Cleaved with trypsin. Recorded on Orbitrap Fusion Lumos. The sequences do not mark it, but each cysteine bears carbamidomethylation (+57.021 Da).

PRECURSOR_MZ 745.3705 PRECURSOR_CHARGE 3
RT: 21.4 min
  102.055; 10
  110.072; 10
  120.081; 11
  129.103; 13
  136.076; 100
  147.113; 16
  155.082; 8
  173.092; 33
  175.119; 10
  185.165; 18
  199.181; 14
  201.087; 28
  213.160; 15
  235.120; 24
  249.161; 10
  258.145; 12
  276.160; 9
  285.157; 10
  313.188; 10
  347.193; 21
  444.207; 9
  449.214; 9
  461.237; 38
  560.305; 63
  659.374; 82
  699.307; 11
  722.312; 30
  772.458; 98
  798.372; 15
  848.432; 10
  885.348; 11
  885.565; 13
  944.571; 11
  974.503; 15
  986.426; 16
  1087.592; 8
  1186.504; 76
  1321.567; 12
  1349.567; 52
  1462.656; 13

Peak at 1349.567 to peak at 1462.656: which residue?
The gap equals 113.089 and corresponds to leucine or isoleucine (L/I), which has a residue mass of 113.084.

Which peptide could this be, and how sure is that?
AEYTPHVDTGDYIIVVNAEK (99%)

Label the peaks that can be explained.
102.06 Imm-E; 110.07 Imm-H; 129.10 y1-H2O; 136.08 Imm-Y; 147.11 y1; 173.09 a2; 185.17 internal IV-CO; 201.09 b2; 213.16 internal IV; 235.12 internal PH; 258.15 y2-H2O; 285.16 internal VNA; 313.19 internal VVN; 347.19 y3; 444.21 y4-NH3; 449.21 internal PHVD; 461.24 y4; 560.31 y5; 659.37 y6; 699.31 b6; 772.46 y7; 1186.50 b11; 1321.57 a12; 1349.57 b12; 1462.66 b13

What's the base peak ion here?
That's Imm-Y at m/z 136.076, in other words the immonium ion of tyrosine.

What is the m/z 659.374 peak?
The signal at m/z 659.374 is annotated y6: the last 6 residues (VVNAEK), charge 1+.

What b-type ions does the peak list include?
b2, b6, b11, b12 and b13.